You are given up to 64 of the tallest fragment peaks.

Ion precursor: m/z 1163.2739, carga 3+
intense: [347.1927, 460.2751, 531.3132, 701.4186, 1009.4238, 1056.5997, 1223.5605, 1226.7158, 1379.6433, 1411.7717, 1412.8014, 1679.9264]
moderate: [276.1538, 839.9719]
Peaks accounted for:
mz,ion
276.1538,y2+
347.1927,y3+
460.2751,y4+
531.3132,y5+
701.4186,y7+
1056.5997,y11+
1226.7158,y13+
1411.7717,y15+
839.9719,y18++
1009.4238,b9+
1223.5605,b11+
1379.6433,b13+
Shortlist:
  TPGHPENFETLGVEVTTGPLGQGIANAVGLALAEK (0.85)
  TPGHPENFETVGIEVTTGPLGQGIANAVGLALAEK (0.05)
The evidence is split between these peptides.
Theoretical neutral mass: 3486.7995 Da | Precursor mass error: +0.1 ppm | Matched intensity: 91% | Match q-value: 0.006 | Taxon: Glycine max | Residues whose order the peaks leave open: T1-E9, T10-L11, G12-V13, E14-T17, G18-L20, G21-Q22, G23-I24, A25-V28, G29-L30, E34-K35

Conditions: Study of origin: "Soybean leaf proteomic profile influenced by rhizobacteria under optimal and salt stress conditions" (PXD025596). The sample material stems from Glycine max. The sample: material: leaf; setting: growth chamber, vermiculite; time: 28 days after planting. Enzymatic digestion was performed using trypsin. These spectra were measured on Q Exactive HF.